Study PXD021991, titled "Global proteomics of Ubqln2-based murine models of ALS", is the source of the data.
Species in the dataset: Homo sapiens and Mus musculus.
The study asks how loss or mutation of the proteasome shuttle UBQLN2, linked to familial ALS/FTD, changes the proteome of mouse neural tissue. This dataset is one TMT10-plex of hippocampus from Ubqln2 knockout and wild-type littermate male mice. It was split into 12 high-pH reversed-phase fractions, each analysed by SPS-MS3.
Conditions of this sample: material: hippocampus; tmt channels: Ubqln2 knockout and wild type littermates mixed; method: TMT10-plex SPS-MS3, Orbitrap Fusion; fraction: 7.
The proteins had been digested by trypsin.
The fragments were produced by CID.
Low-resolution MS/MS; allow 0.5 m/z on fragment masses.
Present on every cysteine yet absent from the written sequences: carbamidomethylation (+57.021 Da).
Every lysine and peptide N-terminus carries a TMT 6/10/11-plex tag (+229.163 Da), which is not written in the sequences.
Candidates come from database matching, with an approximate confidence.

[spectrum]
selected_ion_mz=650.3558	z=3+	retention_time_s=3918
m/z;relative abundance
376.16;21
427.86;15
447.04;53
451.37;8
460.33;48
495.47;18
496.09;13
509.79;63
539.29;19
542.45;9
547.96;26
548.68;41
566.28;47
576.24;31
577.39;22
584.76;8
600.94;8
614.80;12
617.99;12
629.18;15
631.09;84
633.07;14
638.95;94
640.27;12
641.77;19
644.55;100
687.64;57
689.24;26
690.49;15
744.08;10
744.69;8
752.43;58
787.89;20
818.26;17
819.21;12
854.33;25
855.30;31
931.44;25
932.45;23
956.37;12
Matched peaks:
376.16  y1
447.04  y2
576.24  y3
689.24  y4
818.26  y5
931.44  y6
584.76  y8++
539.29  b3
460.33  b6++
509.79  b7++
566.28  b8++
631.09  b9++
687.64  b10++
451.37  b6-H2O++
644.55  precursor-H2O+++
Best candidate: DGHDQHVLELEAK (confidence 0.99)
Modifications: only the fixed ones; Calculated monoisotopic mass: 1948.0420 Da; Mass error: +1.8 ppm; Share of listed intensity explained: 53%; Bond coverage: 9 of 12; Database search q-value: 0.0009; Neutral mass: 1948.046 Da